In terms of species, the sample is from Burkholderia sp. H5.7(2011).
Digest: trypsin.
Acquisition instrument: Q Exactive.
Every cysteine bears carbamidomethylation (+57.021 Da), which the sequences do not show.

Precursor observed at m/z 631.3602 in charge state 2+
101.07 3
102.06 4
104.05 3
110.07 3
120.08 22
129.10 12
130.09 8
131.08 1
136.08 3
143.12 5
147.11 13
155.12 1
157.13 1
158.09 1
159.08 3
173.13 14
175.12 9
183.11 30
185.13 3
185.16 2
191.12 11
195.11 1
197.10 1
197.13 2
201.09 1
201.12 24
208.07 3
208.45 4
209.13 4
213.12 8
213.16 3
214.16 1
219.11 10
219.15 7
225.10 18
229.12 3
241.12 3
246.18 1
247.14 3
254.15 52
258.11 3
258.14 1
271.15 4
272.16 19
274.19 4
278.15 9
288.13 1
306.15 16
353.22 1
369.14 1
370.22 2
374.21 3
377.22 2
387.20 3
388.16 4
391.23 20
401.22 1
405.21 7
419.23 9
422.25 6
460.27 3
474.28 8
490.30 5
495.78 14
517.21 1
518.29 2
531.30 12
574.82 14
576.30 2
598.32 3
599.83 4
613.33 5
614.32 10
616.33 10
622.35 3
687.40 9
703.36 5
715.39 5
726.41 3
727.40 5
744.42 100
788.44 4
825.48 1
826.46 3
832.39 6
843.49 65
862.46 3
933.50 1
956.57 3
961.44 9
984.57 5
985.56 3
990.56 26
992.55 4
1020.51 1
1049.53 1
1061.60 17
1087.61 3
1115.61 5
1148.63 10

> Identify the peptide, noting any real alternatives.
LSAFVGGRPVMK
Estimated confidence: secure

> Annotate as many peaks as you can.
imm M: 104.05
imm F: 120.08
y1-H2O: 129.10
y1-NH3: 130.09
int. SA-CO: 131.08
y1: 147.11
int. SA: 159.08
a2: 173.13
b2-H2O: 183.11
int. AF-CO: 191.12
int. PV: 197.13
b2: 201.12
int. AF: 219.11
int. FV-CO: 219.15
int. FV: 247.14
b3-H2O: 254.15
int. GGR: 271.15
b3: 272.16
y2: 278.15
int. SAF-H2O: 288.13
int. SAF: 306.15
int. VGGR: 370.22
y3: 377.22
a4: 391.23
b4-H2O: 401.22
int. SAFV: 405.21
b4: 419.23
y8^2: 422.25
y4: 474.28
a5: 490.30
y9^2: 495.78
b5: 518.29
y10^2: 531.30
y11^2: 574.82
p-H2O^2: 622.35
y6: 687.40
y7-NH3: 727.40
y7: 744.42
b8: 788.44
y8-NH3: 826.46
y8: 843.49
a10: 956.57
b10: 984.57
y9: 990.56
y10: 1061.60
a11: 1087.61
b11: 1115.61
y11: 1148.63

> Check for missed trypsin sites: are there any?
Zero missed sites.

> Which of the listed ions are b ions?
b2, b3, b4, b5, b8, b10 and b11.

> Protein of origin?
Protein-L-isoaspartate O-methyltransferase (CO711_13070, A0ABM6NV84, Burkholderia cepacia), residues 171 to 182; it is shared, with other genes numbering 15.